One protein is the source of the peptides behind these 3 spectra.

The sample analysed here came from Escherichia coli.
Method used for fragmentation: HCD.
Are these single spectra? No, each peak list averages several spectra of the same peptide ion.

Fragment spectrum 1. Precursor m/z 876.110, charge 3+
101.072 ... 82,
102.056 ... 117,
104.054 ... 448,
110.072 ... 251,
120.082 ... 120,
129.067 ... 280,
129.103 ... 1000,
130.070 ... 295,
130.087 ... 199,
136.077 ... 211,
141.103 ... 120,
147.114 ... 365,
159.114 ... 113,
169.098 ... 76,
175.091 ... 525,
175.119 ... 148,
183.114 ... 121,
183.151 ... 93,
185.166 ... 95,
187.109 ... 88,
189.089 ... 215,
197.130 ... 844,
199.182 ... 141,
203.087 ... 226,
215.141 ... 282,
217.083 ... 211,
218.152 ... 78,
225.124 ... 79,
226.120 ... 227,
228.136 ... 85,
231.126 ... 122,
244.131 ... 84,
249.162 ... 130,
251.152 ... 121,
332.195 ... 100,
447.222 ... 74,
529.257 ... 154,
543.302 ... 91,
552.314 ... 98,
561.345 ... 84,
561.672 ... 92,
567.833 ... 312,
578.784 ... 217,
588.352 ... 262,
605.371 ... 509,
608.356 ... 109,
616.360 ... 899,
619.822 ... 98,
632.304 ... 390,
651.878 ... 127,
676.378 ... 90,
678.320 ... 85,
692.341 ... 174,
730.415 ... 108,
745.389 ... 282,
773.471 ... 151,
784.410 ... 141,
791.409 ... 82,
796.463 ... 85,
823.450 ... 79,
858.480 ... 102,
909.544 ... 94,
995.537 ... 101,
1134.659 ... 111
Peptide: SEM(ox)TPREIVSELDKHIIGQDNAK
Est. probability: 95%
Alternatives: none
Ions assigned:
101.072 ... 82 (Imm-Q),
102.056 ... 117 (Imm-E),
104.054 ... 448 (Imm-M),
110.072 ... 251 (Imm-H),
120.082 ... 120 (?),
129.067 ... 280 (?),
129.103 ... 1000 (y1-H2O),
130.070 ... 295 (?),
130.087 ... 199 (y1-NH3),
136.077 ... 211 (?),
141.103 ... 120 (?),
147.114 ... 365 (y1),
159.114 ... 113 (?),
169.098 ... 76 (?),
175.091 ... 525 (?),
175.119 ... 148 (?),
183.114 ... 121 (?),
183.151 ... 93 (?),
185.166 ... 95 (?),
187.109 ... 88 (?),
189.089 ... 215 (a2),
197.130 ... 844 (?),
199.182 ... 141 (?),
203.087 ... 226 (?),
215.141 ... 282 (?),
217.083 ... 211 (b2),
218.152 ... 78 (y2),
225.124 ... 79 (?),
226.120 ... 227 (?),
228.136 ... 85 (?),
231.126 ... 122 (?),
244.131 ... 84 (?),
249.162 ... 130 (?),
251.152 ... 121 (?),
332.195 ... 100 (y3),
447.222 ... 74 (y4),
529.257 ... 154 (?),
543.302 ... 91 (?),
552.314 ... 98 (?),
561.345 ... 84 (?),
561.672 ... 92 (?),
567.833 ... 312 (?),
578.784 ... 217 (?),
588.352 ... 262 (?),
605.371 ... 509 (?),
608.356 ... 109 (?),
616.360 ... 899 (?),
619.822 ... 98 (?),
632.304 ... 390 (y6),
651.878 ... 127 (?),
676.378 ... 90 (y12 2+),
678.320 ... 85 (?),
692.341 ... 174 (?),
730.415 ... 108 (?),
745.389 ... 282 (y7),
773.471 ... 151 (?),
784.410 ... 141 (y14 2+),
791.409 ... 82 (?),
796.463 ... 85 (?),
823.450 ... 79 (?),
858.480 ... 102 (y8),
909.544 ... 94 (?),
995.537 ... 101 (y9),
1134.659 ... 111 (?)

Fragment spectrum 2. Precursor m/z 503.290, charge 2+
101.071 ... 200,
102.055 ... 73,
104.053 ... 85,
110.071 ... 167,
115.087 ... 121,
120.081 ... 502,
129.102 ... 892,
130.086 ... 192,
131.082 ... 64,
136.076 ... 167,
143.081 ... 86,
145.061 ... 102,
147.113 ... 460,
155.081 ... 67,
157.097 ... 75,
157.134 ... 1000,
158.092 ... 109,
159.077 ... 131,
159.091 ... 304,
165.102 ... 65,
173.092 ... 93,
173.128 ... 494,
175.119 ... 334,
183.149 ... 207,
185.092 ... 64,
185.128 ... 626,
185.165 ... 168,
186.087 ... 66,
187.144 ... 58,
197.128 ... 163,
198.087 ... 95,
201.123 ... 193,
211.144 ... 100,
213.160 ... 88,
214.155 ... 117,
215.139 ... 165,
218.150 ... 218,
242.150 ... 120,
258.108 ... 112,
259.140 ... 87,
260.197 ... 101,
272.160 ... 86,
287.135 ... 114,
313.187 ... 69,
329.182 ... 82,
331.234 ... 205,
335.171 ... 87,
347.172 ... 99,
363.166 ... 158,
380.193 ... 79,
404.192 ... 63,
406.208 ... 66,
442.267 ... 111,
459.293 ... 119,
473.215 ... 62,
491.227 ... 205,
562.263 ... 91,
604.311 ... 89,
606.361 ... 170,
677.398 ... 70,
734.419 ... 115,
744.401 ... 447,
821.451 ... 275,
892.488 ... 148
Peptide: IASGAFQIAK
Est. probability: 99%
Alternatives: none
Ions assigned:
101.071 ... 200 (Imm-Q),
102.055 ... 73 (?),
104.053 ... 85 (?),
110.071 ... 167 (?),
115.087 ... 121 (?),
120.081 ... 502 (Imm-F),
129.102 ... 892 (y1-H2O),
130.086 ... 192 (y1-NH3),
131.082 ... 64 (?),
136.076 ... 167 (?),
143.081 ... 86 (?),
145.061 ... 102 (?),
147.113 ... 460 (y1),
155.081 ... 67 (?),
157.097 ... 75 (?),
157.134 ... 1000 (a2),
158.092 ... 109 (?),
159.077 ... 131 (?),
159.091 ... 304 (?),
165.102 ... 65 (?),
173.092 ... 93 (?),
173.128 ... 494 (?),
175.119 ... 334 (?),
183.149 ... 207 (?),
185.092 ... 64 (?),
185.128 ... 626 (b2),
185.165 ... 168 (?),
186.087 ... 66 (?),
187.144 ... 58 (?),
197.128 ... 163 (?),
198.087 ... 95 (?),
201.123 ... 193 (y2-NH3),
211.144 ... 100 (?),
213.160 ... 88 (?),
214.155 ... 117 (?),
215.139 ... 165 (?),
218.150 ... 218 (y2),
242.150 ... 120 (?),
258.108 ... 112 (?),
259.140 ... 87 (?),
260.197 ... 101 (?),
272.160 ... 86 (b3),
287.135 ... 114 (int. ASGA),
313.187 ... 69 (int. QIA),
329.182 ... 82 (b4),
331.234 ... 205 (y3),
335.171 ... 87 (?),
347.172 ... 99 (int. AFQ),
363.166 ... 158 (int. SGAF),
380.193 ... 79 (?),
404.192 ... 63 (int. GAFQ),
406.208 ... 66 (?),
442.267 ... 111 (y4-NH3),
459.293 ... 119 (y4),
473.215 ... 62 (?),
491.227 ... 205 (?),
562.263 ... 91 (?),
604.311 ... 89 (?),
606.361 ... 170 (y5),
677.398 ... 70 (y6),
734.419 ... 115 (y7),
744.401 ... 447 (?),
821.451 ... 275 (y8),
892.488 ... 148 (y9)

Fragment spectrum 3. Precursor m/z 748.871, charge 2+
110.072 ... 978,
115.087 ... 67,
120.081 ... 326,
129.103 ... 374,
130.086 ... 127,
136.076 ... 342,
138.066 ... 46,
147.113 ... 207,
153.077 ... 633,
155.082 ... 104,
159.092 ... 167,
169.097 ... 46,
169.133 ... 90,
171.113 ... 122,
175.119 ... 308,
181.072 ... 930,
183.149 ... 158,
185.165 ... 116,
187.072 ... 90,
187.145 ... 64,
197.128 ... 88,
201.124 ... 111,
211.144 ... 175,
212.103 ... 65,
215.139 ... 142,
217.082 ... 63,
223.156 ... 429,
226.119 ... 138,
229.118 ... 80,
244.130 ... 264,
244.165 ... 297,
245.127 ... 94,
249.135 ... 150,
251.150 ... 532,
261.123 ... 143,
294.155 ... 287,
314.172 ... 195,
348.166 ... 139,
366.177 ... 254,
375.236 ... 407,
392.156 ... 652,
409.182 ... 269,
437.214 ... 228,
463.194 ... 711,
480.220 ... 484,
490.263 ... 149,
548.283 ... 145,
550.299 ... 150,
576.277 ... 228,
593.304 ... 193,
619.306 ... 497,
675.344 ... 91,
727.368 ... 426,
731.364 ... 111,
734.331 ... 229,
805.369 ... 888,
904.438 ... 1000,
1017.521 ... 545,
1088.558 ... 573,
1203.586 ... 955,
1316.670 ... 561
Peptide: (carb)-HLDALVADEDLSR
Est. probability: 99%
Alternatives: none
Ions assigned:
110.072 ... 978 (Imm-H),
115.087 ... 67 (?),
120.081 ... 326 (?),
129.103 ... 374 (?),
130.086 ... 127 (?),
136.076 ... 342 (?),
138.066 ... 46 (?),
147.113 ... 207 (?),
153.077 ... 633 (a1),
155.082 ... 104 (?),
159.092 ... 167 (?),
169.097 ... 46 (?),
169.133 ... 90 (?),
171.113 ... 122 (int. VA),
175.119 ... 308 (y1),
181.072 ... 930 (b1),
183.149 ... 158 (?),
185.165 ... 116 (?),
187.072 ... 90 (int. DA),
187.145 ... 64 (?),
197.128 ... 88 (?),
201.124 ... 111 (int. LS),
211.144 ... 175 (?),
212.103 ... 65 (?),
215.139 ... 142 (?),
217.082 ... 63 (?),
223.156 ... 429 (?),
226.119 ... 138 (?),
229.118 ... 80 (int. LD),
244.130 ... 264 (?),
244.165 ... 297 (?),
245.127 ... 94 (y2-NH3),
249.135 ... 150 (?),
251.150 ... 532 (?),
261.123 ... 143 (?),
294.155 ... 287 (b2),
314.172 ... 195 (?),
348.166 ... 139 (?),
366.177 ... 254 (?),
375.236 ... 407 (y3),
392.156 ... 652 (?),
409.182 ... 269 (b3),
437.214 ... 228 (?),
463.194 ... 711 (?),
480.220 ... 484 (b4),
490.263 ... 149 (y4),
548.283 ... 145 (?),
550.299 ... 150 (?),
576.277 ... 228 (?),
593.304 ... 193 (b5),
619.306 ... 497 (y5),
675.344 ... 91 (?),
727.368 ... 426 (?),
731.364 ... 111 (?),
734.331 ... 229 (y6),
805.369 ... 888 (y7),
904.438 ... 1000 (y8),
1017.521 ... 545 (y9),
1088.558 ... 573 (y10),
1203.586 ... 955 (y11),
1316.670 ... 561 (y12)

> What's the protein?
ATP-dependent protease ATPase subunit HslU (hslU, P0A6H5).

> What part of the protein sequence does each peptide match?
SEMTPREIVSELDKHIIGQDNAK (2-24), IASGAFQIAK (305-314), HLDALVADEDLSR (428-440).

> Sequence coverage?
10% of the protein: 46 of 443 residues.